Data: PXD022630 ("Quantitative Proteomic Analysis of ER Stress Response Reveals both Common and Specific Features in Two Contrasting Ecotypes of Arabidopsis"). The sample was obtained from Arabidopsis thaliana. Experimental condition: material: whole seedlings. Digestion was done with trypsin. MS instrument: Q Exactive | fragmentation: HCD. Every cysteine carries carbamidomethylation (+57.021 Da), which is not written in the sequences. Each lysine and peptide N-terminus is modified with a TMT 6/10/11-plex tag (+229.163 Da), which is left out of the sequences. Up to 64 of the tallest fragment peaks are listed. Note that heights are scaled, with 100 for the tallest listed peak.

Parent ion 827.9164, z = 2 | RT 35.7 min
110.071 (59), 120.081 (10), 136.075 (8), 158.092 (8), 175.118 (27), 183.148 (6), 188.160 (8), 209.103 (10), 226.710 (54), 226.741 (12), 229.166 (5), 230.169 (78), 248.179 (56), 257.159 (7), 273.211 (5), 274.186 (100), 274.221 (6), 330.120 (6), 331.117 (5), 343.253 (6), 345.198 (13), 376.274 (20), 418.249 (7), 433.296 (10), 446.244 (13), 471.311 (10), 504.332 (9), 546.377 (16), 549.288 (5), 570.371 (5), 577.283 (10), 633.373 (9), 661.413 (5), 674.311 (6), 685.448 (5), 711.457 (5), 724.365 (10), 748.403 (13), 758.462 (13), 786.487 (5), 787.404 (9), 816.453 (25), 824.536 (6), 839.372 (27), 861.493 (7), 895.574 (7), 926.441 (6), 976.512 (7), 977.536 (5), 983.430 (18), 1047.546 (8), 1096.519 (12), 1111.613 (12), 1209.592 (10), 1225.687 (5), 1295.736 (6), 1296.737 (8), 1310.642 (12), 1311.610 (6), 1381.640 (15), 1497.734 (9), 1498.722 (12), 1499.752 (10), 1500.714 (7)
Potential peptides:
#1 DTMFDSGLLGDVR [99%]
Modified residues: only the fixed ones
Molecular formula: C68[13C]4H116N17[15N]O24S
Theoretical neutral mass: 1653.8235 Da
Error: -3.2 ppm
Cleavages seen: 10 of 12
Observed mass: 1653.818 Da
Order taken from the database: S6-G7, G10-D11
Fragment annotation: 120.081 F immonium; 158.092 y1-NH3; 175.118 y1; 230.169 cleaved tag; 257.159 y2-NH3; 274.186 y2; 345.198 b1; 418.249 a2; 446.244 b2; 549.288 a3; 577.283 b3; 724.365 b4; 816.453 y8; 839.372 b5; 983.430 b7; 1096.519 b8; 1209.592 b9; 1310.642 y12; 1381.640 b11